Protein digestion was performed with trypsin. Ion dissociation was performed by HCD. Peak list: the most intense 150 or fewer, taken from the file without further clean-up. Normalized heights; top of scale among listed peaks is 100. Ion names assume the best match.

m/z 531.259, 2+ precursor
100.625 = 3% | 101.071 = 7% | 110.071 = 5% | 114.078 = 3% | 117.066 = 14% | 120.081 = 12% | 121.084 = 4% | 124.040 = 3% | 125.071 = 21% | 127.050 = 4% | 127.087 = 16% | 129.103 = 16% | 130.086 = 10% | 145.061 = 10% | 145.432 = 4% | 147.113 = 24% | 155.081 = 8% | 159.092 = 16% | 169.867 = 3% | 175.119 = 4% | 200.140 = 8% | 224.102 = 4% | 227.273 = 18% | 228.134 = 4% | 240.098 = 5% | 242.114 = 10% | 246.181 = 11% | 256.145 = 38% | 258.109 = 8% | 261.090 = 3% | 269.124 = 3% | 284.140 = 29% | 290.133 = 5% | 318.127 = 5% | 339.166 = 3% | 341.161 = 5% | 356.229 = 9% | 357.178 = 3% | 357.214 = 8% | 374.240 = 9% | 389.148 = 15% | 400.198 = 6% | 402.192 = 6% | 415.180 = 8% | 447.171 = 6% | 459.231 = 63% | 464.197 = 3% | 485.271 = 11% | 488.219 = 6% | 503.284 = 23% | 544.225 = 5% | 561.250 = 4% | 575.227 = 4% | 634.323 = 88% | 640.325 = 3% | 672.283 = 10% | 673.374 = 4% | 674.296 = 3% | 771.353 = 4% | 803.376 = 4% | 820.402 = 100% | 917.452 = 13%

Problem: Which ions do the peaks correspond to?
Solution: 101.071 is imm. Q; 117.066 is a2; 127.050 is b2-H2O; 127.087 is int. GP-CO; 129.103 is y1-H2O; 130.086 is y1-NH3; 145.061 is b2; 147.113 is y1; 155.081 is int. GP; 159.092 is imm. W; 200.140 is int. QV-CO; 224.102 is b3-H2O; 228.134 is int. QV; 240.098 is int. EQ-H2O; 242.114 is b3; 246.181 is y2; 256.145 is int. PW-CO; 258.109 is int. EQ; 261.090 is int. ME; 284.140 is int. PW; 290.133 is int. WM-CO; 318.127 is int. WM; 339.166 is int. EQV-H2O; 341.161 is int. GPW; 356.229 is y3-H2O; 357.178 is int. EQV; 357.214 is y3-NH3; 374.240 is y3; 389.148 is int. MEQ; 402.192 is y6-NH3++; 415.180 is int. PWM; 447.171 is int. WME; 459.231 is y7++; 485.271 is y4-H2O; 488.219 is int. MEQV; 503.284 is y4; 544.225 is int. PWME; 575.227 is int. WMEQ; 634.323 is y5; 672.283 is int. PWMEQ; 771.353 is int. PWMEQV; 803.376 is y6-NH3; 820.402 is y6; 917.452 is y7

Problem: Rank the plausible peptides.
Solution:
1. SGPWMEQVK - 0.99

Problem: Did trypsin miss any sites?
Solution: Missed cleavages: none.